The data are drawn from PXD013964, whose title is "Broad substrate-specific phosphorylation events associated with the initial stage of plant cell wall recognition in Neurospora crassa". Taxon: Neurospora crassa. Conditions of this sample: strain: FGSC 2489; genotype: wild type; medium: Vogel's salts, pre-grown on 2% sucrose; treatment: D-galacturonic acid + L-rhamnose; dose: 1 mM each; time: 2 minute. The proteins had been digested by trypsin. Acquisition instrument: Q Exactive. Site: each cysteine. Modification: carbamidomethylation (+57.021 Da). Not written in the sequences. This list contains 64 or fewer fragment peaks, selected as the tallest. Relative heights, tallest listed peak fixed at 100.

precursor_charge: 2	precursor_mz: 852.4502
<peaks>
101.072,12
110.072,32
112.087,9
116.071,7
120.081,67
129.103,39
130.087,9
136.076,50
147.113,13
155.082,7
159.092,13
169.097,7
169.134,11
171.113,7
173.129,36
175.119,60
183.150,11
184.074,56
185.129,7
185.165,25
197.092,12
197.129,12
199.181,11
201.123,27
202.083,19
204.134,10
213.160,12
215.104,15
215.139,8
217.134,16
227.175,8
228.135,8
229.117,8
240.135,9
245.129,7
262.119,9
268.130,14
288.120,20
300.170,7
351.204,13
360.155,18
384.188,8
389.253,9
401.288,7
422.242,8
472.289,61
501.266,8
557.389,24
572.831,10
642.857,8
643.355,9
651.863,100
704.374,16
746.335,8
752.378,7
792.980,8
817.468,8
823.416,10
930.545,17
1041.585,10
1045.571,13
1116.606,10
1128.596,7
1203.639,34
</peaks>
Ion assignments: 175.119 is y1 +R, 389.253 is y3 +IT, 704.374 is y5 +WE, 817.468 is y6 +I, 930.545 is y7 +L, 1045.571 is y8 +D, 1116.606 is y9 +A, 1203.639 is y10 +S, 651.863 is y11^2 +V, 201.123 is b2 +SL, 501.266 is b5 +SNV, 642.857 is y11-H2O^2, 643.355 is y11-NH3^2, 384.188 is b4-H2O, 173.129 is a2, 112.087 is immonium R-NH3, 159.092 is immonium W
Rank 1: SLSNVSADLIWEITR
Conf.: 99%
Modified residues: none
Explained intensity: 34%
Bonds covered: 10 of 14
Protein match: Ribosomal eL28/Mak16 domain-containing protein (NCU06210, Q7SBB3)
Residues: 2-16
Taxon: Neurospora crassa
Precursor neutral mass: 1702.886 Da
Stretches of unproven order: S1-L2, S3-N4, W11-E12, I13-T14